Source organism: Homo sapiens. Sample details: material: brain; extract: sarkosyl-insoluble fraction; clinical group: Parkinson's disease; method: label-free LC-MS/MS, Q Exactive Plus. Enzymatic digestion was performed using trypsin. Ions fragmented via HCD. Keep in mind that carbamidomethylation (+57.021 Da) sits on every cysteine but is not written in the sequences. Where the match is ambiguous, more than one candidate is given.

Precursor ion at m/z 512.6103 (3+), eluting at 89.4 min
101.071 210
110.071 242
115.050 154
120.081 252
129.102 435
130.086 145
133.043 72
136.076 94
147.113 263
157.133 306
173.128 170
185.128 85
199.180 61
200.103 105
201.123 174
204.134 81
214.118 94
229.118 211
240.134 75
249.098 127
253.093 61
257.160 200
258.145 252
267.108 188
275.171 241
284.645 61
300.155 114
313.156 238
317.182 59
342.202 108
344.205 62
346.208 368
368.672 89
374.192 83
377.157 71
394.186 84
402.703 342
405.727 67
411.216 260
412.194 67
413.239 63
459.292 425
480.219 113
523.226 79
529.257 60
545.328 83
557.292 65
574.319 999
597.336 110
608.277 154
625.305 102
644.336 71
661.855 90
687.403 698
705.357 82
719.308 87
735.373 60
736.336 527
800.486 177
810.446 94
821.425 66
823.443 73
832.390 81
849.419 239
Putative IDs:
  GGVEHQQLLDLAQK: almost certain
Calculated monoisotopic mass: 1534.8104 Da; Protein's organism: Homo sapiens; Specificity: one end was not made by the enzyme; Order not shown by the fragments: none
Explained peaks: {"imm. Q": 101.071, "imm. H": 110.071, "b2": 115.050, "y1-H2O": 129.102, "y1-NH3": 130.086, "y1": 147.113, "internal-LA-CO": 157.133, "internal-LA": 185.128, "internal-AQ": 200.103, "internal-VE-CO": 201.123, "b3": 214.118, "internal-VE": 229.118, "internal-EH-H2O": 249.098, "y2-H2O": 257.160, "y2-NH3": 258.145, "internal-EH": 267.108, "y2": 275.171, "internal-DLA": 300.155, "internal-LLD": 342.202, "y6²⁺": 344.205, "y3": 346.208, "b7²⁺": 368.672, "internal-HQQ": 394.186, "internal-LDLA": 413.239, "y4": 459.292, "b5": 480.219, "internal-EHQQ": 523.226, "y5-NH3": 557.292, "y5": 574.319, "y10²⁺": 597.336, "b6": 608.277, "y11²⁺": 661.855, "y6": 687.403, "b7-NH3": 719.308, "b7": 736.336, "y7": 800.486, "a8": 821.425, "b8-NH3": 832.390, "b8": 849.419}